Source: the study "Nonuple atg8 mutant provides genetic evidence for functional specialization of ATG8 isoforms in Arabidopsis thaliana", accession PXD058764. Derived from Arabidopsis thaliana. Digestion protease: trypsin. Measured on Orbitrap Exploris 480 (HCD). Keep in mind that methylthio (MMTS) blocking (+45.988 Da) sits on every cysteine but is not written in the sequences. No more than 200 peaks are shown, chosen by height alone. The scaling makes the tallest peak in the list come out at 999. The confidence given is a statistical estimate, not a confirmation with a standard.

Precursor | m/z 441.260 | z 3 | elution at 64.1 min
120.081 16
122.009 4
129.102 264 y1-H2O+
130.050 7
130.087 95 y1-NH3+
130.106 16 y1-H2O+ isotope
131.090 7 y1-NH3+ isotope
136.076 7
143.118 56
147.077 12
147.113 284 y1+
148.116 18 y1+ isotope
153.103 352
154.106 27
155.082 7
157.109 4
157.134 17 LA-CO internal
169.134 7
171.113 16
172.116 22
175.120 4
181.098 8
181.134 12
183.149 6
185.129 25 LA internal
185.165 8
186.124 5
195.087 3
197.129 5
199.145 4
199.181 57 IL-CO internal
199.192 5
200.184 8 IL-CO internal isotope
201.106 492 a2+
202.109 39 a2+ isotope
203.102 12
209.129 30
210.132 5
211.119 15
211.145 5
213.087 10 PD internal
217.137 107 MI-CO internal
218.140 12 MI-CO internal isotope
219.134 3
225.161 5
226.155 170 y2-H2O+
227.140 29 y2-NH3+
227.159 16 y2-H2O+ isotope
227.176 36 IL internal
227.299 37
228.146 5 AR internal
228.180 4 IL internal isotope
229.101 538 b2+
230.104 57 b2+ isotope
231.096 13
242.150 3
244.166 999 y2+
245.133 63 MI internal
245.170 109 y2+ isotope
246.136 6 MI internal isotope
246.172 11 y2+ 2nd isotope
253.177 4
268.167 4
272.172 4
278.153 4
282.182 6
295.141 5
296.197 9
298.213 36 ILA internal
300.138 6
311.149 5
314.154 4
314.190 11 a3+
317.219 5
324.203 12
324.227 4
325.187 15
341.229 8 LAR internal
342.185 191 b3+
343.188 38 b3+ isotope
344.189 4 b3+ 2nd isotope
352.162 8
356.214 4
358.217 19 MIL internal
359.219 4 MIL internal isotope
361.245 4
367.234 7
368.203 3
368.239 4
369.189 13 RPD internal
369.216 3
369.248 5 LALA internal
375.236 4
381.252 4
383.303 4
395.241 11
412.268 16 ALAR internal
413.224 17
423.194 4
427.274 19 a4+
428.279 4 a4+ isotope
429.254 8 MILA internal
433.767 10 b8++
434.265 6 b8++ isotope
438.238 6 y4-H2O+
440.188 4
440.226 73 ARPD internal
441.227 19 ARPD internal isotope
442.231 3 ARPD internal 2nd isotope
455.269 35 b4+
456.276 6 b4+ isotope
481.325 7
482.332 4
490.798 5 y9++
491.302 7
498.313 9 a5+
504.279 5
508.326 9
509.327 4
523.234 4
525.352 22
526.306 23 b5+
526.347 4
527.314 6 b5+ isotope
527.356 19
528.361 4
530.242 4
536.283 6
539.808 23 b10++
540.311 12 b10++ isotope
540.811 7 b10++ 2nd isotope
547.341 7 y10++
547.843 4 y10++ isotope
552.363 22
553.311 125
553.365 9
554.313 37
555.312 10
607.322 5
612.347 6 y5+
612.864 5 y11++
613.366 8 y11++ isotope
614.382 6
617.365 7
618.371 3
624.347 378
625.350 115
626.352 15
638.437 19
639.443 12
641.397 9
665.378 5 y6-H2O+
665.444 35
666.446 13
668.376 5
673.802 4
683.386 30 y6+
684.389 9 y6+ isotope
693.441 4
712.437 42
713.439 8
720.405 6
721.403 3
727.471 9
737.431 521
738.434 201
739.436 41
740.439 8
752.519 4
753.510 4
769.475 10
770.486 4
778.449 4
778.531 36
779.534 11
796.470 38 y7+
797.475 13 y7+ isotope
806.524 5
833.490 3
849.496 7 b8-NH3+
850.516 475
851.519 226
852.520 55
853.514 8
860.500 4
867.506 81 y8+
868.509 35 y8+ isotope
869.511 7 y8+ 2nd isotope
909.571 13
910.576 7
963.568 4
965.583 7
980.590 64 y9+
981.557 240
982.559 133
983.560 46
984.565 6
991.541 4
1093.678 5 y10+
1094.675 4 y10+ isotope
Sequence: PMILALARPDPK
Confidence: 99%
Close rivals: nothing close
PTMs: none
Formula: C60H104N16O15S
Calculated monoisotopic mass: 1320.7588 Da
Measured neutral mass: 1320.758 Da
Residues whose order the peaks leave open: P9-D10